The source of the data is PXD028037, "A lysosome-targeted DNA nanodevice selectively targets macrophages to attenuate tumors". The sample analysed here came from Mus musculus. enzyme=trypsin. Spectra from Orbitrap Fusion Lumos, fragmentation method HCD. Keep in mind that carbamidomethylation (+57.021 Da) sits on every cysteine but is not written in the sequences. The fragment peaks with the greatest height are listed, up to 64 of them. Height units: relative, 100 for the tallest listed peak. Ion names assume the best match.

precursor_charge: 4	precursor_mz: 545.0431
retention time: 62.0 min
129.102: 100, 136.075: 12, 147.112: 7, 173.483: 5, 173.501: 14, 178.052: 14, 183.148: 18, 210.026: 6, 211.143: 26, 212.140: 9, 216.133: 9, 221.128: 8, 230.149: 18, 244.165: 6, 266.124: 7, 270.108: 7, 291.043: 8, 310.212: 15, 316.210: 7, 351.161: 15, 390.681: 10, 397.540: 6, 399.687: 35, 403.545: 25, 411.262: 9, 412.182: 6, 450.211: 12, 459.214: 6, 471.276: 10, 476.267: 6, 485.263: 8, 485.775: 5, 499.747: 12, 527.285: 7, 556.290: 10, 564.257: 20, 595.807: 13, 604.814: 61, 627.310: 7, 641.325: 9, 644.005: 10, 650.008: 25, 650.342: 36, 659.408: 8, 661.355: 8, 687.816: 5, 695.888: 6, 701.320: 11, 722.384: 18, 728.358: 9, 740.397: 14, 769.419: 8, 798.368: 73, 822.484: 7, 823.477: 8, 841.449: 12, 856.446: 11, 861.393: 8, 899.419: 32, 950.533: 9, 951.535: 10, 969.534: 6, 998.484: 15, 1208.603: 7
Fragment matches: 564.257 (y4); 701.320 (y5); 351.161 (y5^2+); 798.368 (y6); 399.687 (y6^2+); 899.419 (y7); 450.211 (y7^2+); 998.484 (y8); 499.747 (y8^2+); 556.290 (y9^2+); 604.814 (y10^2+); 403.545 (y10^3+); 661.355 (y11^2+); 650.008 (y18^3+); 230.149 (b2); 641.325 (b7); 728.358 (b8); 856.446 (b9); 969.534 (b10); 390.681 (y6-18^2+); 595.807 (y10-18^2+); 212.140 (b2-18); 951.535 (b10-18); 476.267 (b10-18^2+); 183.148 (internal-LP-28); 211.143 (internal-LP); 216.133 (internal-SK); 270.108 (internal-GPD); 310.212 (internal-PLV); 411.262 (internal-PLVT); 650.342 (y18^3+ isotope)
Potential peptides: {"TKGPDAASKLPLVTPHTQCR": "98%"}
Mods: only the fixed ones
Theoretical neutral mass: 2176.1423 Da
Precursor error: +0.5 ppm
Share of listed intensity explained: 61%
Bonds covered: 11 of 19
Species: Mus musculus
Order not fixed by the main ion series: T1-K2, G3-A7, T17-R20